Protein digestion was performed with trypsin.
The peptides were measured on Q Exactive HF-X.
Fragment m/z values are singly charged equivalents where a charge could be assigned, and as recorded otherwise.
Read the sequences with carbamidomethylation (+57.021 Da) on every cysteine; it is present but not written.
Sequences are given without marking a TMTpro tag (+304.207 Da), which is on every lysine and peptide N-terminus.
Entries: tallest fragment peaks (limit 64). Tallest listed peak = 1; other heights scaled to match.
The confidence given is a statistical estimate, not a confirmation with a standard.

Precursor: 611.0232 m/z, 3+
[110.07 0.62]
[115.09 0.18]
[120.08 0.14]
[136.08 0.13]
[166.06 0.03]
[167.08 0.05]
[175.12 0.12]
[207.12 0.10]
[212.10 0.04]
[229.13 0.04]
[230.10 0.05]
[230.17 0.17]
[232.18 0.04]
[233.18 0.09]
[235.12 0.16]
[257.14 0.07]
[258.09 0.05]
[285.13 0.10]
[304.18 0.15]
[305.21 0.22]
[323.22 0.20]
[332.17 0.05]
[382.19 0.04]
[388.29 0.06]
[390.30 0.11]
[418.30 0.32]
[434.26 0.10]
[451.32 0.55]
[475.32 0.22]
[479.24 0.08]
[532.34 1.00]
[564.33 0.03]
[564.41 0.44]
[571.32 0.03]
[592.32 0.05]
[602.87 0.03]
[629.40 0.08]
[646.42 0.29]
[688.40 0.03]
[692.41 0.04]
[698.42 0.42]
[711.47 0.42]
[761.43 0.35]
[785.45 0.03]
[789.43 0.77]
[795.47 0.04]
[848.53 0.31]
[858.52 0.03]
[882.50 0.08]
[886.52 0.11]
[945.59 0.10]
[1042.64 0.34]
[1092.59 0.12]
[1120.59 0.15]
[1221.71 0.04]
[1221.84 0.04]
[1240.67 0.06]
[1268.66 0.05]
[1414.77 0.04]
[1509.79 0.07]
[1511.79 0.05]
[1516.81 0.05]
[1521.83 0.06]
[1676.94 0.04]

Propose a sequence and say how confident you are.
LGGPCPPHFLK, 0.99

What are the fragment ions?
451.32 y(1) | 564.41 y(2) | 711.47 y(3) | 848.53 y(4) | 945.59 y(5) | 1042.64 y(6) | 418.30 b(1) | 475.32 b(2) | 532.34 b(3) | 629.40 b(4) | 789.43 b(5) | 1120.59 b(8) | 390.30 a(1) | 761.43 a(5) | 1092.59 a(8) | 207.12 int PH-CO | 212.10 int GGP | 230.10 int PC-CO | 235.12 int PH | 257.14 int HF-CO | 258.09 int PC | 285.13 int HF | 332.17 int PPH | 382.19 int PHF | 479.24 int PPHF | 592.32 int PPHFL | 110.07 imm H | 120.08 imm F | 305.21 tag ion

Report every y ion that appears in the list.
y1, y2, y3, y4, y5 and y6.